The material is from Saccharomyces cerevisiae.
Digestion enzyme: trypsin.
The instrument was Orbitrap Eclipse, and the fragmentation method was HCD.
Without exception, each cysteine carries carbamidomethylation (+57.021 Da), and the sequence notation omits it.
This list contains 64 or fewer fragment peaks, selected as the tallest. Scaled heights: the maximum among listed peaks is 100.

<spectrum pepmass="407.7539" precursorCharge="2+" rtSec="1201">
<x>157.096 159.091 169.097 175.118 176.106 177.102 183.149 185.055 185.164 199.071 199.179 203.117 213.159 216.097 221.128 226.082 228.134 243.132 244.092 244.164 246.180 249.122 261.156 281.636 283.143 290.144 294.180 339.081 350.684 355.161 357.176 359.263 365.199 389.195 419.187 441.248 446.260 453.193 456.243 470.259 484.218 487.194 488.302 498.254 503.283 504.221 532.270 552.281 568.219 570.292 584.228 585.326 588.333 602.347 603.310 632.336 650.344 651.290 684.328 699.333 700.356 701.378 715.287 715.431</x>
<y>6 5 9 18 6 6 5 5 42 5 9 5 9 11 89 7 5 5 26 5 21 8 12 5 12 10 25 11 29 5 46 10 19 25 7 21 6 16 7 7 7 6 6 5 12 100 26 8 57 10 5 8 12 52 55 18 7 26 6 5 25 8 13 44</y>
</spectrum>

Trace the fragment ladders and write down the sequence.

Charge 2+ and m/z 407.7539 put the neutral mass of the precursor at 813.493 Da.

y ladder from the C-terminus, baseline water + proton = 19.018:
y2 246.180: +227.162 = maybe K + V; order not shown
y3 359.263: +113.083 = L/I
y4 488.302: +129.039 = E
y5 602.347: +114.045 = N
y6 715.431: +113.084 = L/I
What remains between the final y ion and the whole peptide (MH+)? 99.07 = V

b ladder, starting at 1.007 for a proton, read from the N-terminus:
b2 213.159: +212.152 = maybe L/I + V; order not shown
b4 456.243: +243.084 = maybe D + Q, or E + N, or G + W; order not shown
From the last b ion to the whole peptide (MH+ - H2O): 340.25 = an unassigned stretch

From these steps alone: VLNEL[227.162 Da]. Leu and Ile weigh the same, so both are written L.

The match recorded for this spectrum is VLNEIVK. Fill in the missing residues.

227.162 Da is VK, whose residues add up to 227.163.
Its calculated mass is 813.496 Da, and the precursor gives 813.493.

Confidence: secure
Fragment annotation: 246.180 is y2, 359.263 is y3, 488.302 is y4, 602.347 is y5, 715.431 is y6, 213.159 is b2, 456.243 is b4, 585.326 is y5-NH3, 185.164 is a2
Another precursor seems to contribute: LPALEDR, 2+, precursor 407.23. Ions: 175.118 is y1, 290.144 is y2, 419.187 is y3, 532.270 is y4, 603.310 is y5, 700.356 is y6